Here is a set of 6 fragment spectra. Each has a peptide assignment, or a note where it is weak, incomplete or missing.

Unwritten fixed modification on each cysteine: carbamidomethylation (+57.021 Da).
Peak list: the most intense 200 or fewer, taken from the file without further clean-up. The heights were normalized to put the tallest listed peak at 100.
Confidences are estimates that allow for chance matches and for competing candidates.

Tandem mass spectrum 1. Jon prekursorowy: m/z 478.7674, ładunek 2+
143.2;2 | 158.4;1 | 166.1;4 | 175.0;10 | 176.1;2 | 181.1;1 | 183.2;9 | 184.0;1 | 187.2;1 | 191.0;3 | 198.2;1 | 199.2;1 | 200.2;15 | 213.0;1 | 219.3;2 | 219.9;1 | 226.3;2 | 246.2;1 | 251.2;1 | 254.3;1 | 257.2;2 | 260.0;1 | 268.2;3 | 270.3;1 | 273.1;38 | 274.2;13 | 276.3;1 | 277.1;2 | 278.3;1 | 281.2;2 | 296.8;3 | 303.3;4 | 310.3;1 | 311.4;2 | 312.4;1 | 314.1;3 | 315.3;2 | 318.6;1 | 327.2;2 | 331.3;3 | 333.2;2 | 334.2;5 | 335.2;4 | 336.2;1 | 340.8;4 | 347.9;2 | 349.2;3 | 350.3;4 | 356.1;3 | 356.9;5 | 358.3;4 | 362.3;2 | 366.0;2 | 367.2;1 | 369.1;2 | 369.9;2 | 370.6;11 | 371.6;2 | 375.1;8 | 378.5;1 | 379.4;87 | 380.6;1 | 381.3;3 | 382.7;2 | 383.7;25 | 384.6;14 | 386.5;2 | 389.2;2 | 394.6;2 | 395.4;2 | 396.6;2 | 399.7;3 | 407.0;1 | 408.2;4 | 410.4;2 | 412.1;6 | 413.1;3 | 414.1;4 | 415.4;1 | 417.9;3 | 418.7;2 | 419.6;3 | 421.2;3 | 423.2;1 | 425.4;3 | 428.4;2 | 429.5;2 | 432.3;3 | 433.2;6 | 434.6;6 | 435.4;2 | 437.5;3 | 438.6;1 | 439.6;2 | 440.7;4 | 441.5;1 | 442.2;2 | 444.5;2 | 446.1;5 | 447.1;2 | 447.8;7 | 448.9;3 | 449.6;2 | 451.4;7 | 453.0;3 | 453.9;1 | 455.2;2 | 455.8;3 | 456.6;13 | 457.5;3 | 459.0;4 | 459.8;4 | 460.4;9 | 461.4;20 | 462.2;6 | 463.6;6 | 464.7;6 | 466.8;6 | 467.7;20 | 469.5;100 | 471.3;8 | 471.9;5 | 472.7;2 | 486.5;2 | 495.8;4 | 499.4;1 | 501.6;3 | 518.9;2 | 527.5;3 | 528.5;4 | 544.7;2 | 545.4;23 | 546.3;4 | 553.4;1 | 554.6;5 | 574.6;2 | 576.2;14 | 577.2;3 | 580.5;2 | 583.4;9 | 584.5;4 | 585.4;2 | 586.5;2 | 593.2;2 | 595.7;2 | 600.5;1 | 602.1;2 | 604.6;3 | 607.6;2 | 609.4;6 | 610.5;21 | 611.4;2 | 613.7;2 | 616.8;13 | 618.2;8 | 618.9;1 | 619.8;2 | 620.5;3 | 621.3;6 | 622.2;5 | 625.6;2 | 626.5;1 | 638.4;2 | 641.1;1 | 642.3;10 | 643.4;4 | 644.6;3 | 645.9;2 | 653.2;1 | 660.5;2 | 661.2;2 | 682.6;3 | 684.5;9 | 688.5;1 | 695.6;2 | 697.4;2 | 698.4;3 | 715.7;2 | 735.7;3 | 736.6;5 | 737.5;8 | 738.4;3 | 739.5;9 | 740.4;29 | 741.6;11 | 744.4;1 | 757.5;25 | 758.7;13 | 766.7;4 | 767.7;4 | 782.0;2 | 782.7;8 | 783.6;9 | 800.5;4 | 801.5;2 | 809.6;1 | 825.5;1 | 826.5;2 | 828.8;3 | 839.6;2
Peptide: (ac)-RISASPQR (doubtful, 35%); else AQPDTLRR (doubtful, 20%)
The fragments do not clearly separate these candidates.
Observed mass: 955.520 Da
Peak identities for the leading candidate:
  175.0 y1
  379.4 y7 2+
  740.4 y7-H2O
  381.3 b3-H2O
  469.5 precursor-H2O 2+
  741.6 y7-H2O isotope

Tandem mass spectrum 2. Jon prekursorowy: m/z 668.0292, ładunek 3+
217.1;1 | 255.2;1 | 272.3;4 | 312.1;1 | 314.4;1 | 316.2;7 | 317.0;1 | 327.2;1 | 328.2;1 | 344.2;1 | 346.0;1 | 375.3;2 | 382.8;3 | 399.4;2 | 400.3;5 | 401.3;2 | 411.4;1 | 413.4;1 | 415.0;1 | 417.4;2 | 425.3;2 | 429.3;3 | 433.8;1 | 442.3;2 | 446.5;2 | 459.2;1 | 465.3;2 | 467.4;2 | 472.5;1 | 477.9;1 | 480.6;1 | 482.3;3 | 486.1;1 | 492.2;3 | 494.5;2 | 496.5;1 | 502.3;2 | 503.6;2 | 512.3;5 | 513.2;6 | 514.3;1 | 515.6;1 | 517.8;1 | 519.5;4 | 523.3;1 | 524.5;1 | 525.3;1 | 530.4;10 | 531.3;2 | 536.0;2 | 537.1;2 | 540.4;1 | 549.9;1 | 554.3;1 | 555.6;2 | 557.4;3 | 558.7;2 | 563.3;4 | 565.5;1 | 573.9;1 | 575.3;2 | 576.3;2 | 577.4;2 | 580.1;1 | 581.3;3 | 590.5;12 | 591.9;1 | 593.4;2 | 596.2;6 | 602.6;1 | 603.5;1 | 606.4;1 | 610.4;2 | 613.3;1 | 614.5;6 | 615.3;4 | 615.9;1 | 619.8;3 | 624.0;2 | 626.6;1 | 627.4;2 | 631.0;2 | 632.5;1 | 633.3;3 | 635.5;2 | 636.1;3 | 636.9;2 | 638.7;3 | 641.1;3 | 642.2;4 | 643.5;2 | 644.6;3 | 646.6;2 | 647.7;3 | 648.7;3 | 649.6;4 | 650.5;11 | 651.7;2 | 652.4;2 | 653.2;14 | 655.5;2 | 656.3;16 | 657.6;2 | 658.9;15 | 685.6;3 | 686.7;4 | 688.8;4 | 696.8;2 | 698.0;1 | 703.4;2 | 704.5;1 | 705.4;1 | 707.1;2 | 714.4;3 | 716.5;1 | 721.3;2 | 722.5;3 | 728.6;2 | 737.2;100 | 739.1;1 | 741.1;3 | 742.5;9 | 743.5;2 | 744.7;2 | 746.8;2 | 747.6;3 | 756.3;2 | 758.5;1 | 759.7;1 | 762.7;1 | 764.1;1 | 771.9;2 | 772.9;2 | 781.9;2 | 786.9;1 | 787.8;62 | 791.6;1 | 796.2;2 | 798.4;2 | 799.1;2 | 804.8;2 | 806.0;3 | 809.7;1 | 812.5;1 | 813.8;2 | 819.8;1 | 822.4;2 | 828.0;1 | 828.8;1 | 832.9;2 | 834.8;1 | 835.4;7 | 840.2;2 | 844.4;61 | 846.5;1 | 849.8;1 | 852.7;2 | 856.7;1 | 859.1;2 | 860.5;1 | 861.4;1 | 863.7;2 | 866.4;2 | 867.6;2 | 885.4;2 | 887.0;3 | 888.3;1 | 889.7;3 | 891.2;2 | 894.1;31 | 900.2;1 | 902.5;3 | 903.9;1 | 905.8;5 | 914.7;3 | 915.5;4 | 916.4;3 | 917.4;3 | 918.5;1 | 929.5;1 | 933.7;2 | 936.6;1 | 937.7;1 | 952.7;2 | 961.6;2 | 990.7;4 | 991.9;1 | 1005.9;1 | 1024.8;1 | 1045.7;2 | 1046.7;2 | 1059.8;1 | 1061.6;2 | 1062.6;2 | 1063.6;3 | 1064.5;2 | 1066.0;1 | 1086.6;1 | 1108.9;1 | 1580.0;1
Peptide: no reliable match
Observed mass: 2001.066 Da

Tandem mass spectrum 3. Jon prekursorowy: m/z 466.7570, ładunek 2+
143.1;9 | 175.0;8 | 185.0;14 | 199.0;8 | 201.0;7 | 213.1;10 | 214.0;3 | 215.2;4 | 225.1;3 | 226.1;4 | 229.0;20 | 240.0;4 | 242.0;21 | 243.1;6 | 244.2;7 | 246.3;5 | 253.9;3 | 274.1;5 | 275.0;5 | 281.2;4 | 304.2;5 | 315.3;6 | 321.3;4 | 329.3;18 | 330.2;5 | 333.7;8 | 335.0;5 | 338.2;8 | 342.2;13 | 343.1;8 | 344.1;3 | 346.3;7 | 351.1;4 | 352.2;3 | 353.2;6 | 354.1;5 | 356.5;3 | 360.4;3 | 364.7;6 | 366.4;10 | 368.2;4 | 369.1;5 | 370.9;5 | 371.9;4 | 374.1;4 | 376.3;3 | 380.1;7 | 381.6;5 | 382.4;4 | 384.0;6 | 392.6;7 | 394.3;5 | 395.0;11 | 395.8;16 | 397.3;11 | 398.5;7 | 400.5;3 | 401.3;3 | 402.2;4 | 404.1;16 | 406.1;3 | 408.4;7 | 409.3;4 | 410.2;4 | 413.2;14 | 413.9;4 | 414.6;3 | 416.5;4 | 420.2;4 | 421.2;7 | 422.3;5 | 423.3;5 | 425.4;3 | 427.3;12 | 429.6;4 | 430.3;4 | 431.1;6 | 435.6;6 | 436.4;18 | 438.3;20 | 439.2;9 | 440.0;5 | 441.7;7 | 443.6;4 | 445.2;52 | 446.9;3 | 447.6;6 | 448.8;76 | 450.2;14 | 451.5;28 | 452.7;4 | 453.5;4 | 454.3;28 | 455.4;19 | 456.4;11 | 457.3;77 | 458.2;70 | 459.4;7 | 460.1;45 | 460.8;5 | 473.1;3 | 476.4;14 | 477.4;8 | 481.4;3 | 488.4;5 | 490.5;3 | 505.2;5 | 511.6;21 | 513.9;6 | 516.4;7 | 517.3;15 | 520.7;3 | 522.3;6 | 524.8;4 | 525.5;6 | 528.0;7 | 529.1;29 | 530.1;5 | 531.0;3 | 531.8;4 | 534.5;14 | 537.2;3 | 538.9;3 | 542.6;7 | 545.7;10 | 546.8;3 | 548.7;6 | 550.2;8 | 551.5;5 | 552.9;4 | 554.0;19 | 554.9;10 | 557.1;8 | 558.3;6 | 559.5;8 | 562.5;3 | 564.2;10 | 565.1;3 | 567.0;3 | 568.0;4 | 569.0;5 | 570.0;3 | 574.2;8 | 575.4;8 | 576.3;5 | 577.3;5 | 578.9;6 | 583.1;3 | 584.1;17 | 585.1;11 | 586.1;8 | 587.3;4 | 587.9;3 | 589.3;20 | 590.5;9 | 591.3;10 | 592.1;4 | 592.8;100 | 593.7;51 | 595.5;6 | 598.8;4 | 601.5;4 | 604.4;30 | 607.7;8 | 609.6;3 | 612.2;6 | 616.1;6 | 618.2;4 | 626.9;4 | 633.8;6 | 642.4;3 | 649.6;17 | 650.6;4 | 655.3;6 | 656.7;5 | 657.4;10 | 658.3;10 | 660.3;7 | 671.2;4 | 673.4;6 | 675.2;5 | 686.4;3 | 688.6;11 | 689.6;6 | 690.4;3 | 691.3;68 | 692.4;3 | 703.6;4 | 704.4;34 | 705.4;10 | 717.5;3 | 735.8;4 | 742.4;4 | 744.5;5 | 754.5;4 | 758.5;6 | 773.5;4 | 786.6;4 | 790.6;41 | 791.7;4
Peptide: (ac)-GTKTVQEK (tentative, 40%)
Observed mass: 931.499 Da
Peak identities:
  404.1 y3
  604.4 y5
  329.3 b3
  430.3 b4
  657.4 b6
  413.2 b4-NH3
  457.3 precursor-H2O 2+

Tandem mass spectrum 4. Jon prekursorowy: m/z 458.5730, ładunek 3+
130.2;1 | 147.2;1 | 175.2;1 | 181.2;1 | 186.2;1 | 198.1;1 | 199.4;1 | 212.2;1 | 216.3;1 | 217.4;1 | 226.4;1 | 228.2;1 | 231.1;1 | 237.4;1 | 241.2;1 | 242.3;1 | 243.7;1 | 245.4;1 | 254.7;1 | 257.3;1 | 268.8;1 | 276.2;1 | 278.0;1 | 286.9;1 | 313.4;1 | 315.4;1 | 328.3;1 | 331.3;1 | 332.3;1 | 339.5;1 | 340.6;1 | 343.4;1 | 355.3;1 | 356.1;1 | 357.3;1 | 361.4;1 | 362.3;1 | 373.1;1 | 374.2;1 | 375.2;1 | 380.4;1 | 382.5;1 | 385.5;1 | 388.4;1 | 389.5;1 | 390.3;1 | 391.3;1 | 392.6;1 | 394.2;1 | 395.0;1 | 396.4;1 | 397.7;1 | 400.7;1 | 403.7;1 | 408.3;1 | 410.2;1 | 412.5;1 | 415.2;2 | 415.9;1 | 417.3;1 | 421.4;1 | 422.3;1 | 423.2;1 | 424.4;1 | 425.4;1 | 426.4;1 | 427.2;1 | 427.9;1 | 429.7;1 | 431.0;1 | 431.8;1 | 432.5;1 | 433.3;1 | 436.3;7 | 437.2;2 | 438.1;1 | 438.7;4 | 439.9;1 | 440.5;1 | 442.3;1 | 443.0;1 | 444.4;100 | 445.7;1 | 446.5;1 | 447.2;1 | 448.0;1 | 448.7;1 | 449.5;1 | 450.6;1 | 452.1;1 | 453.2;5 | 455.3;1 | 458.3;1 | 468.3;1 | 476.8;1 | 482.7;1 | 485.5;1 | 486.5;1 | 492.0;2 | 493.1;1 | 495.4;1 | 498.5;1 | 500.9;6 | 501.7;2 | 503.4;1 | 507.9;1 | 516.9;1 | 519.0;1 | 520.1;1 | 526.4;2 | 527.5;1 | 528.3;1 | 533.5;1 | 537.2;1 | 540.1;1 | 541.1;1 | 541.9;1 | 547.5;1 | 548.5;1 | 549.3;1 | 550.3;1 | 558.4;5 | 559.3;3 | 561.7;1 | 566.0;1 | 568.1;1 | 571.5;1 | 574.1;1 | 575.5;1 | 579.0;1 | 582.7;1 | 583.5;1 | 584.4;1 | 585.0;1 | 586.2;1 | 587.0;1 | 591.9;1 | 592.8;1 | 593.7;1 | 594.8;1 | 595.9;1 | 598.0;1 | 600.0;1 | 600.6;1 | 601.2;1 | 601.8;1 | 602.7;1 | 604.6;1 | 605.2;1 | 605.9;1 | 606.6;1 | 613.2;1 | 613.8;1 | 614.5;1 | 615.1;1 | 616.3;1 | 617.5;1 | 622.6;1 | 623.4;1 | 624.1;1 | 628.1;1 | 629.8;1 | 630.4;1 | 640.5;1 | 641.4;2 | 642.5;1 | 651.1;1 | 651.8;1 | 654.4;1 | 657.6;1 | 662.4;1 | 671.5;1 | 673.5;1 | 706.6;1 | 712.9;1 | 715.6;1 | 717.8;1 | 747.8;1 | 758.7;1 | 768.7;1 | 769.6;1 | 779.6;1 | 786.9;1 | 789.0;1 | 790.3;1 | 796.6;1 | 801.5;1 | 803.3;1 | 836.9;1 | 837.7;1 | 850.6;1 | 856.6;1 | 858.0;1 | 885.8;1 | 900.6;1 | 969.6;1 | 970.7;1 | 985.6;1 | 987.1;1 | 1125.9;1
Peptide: none found
Observed mass: 1372.697 Da

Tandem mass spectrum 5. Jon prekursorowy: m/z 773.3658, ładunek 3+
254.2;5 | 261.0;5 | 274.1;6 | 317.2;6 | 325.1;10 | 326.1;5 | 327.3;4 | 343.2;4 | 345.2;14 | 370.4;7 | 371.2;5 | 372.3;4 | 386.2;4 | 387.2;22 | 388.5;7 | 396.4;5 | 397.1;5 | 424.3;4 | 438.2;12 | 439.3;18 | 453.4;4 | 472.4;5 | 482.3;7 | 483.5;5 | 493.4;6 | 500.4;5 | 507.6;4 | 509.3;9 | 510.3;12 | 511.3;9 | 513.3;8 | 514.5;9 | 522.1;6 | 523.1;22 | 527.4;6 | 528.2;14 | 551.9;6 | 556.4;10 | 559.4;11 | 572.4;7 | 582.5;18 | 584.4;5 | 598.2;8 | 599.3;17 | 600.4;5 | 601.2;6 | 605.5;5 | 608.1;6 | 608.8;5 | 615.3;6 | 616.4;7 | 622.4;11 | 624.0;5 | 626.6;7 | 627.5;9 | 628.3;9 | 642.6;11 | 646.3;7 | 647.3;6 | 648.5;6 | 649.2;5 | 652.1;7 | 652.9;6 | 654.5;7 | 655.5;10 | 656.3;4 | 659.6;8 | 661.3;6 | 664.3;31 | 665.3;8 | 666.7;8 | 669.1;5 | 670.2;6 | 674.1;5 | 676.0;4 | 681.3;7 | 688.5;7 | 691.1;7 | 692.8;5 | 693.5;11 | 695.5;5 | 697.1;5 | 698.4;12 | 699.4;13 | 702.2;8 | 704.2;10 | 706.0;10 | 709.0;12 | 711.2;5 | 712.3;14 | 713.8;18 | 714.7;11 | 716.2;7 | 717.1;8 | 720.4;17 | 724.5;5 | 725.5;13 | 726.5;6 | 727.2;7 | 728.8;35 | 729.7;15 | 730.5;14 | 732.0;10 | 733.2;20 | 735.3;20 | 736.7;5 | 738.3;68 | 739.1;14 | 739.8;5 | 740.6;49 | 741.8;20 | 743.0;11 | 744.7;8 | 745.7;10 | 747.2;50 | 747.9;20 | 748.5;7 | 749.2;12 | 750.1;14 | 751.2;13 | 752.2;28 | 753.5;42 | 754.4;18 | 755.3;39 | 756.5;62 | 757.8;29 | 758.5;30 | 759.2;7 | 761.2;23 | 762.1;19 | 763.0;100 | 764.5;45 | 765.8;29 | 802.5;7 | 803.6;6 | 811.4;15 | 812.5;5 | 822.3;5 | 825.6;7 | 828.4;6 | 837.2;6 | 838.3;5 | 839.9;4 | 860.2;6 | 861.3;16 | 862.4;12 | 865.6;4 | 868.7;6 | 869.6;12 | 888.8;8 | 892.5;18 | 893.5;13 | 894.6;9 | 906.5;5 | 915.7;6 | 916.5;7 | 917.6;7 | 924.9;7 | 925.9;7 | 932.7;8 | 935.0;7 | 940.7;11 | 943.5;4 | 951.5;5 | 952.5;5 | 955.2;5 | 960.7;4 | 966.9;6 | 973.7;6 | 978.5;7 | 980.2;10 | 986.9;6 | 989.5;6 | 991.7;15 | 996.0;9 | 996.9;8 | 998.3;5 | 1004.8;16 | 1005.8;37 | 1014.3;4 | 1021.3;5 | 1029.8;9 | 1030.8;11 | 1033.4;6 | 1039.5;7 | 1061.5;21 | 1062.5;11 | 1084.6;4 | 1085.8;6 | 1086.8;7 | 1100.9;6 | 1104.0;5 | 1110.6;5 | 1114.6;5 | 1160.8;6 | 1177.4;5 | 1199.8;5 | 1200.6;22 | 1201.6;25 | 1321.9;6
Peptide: no reliable match
Observed mass: 2317.076 Da

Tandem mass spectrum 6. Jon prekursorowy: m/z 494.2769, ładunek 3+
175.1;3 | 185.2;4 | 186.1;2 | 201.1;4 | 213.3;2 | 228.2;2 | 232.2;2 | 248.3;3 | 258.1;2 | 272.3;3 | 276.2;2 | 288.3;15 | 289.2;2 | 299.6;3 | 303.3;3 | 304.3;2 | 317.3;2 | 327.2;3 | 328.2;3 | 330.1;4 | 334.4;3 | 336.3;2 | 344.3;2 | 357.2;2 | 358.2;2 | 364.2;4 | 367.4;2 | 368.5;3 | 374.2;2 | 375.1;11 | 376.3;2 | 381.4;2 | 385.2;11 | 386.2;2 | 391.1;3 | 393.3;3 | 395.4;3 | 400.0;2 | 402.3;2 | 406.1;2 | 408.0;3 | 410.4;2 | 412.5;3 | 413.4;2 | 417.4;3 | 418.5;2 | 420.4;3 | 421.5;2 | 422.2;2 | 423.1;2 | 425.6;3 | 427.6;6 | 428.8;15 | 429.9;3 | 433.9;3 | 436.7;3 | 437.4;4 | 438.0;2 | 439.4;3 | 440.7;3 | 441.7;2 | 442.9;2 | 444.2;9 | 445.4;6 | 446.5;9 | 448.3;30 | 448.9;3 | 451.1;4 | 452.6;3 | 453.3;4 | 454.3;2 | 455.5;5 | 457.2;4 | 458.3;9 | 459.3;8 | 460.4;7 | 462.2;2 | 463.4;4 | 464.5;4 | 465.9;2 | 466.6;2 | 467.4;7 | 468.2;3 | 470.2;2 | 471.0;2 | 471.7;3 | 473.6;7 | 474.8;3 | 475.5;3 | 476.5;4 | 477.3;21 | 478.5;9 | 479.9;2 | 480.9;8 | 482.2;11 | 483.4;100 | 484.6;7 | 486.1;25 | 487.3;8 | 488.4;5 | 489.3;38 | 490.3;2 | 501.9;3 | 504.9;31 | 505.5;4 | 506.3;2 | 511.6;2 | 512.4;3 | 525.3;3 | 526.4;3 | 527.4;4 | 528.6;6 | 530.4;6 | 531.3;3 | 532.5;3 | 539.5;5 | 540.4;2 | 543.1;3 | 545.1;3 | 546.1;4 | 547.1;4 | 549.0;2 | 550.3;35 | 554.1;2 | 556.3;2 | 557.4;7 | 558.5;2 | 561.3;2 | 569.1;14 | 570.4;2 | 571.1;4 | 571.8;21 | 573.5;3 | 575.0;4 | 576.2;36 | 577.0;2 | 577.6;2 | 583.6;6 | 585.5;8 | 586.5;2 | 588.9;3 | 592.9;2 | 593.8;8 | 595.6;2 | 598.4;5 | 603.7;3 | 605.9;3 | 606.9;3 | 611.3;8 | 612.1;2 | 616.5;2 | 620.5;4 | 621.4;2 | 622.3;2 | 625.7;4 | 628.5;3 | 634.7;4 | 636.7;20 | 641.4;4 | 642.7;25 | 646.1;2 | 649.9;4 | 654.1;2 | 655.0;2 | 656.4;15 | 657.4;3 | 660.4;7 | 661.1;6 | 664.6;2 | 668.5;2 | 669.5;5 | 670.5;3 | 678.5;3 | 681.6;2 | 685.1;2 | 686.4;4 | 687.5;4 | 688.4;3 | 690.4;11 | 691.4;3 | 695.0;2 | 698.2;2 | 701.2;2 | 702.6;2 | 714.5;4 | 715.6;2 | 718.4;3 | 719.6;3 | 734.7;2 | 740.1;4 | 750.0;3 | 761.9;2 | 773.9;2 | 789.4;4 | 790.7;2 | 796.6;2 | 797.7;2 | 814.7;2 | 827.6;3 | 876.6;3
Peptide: no confident match
Observed mass: 1479.809 Da

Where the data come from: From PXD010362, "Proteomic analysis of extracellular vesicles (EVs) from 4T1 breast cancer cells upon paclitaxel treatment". Origin (species): Mus musculus. The study asks how chemotherapy changes the protein cargo of extracellular vesicles released by mouse 4T1 breast cancer cells. Cells were treated for 72 h with paclitaxel or its vehicle, cremophor, and EVs were isolated by ultracentrifugation for proteomics. Two acquisition batches each hold paired paclitaxel and vehicle samples. Acquired on LTQ Orbitrap Elite. Fragment tolerance: 0.5 m/z.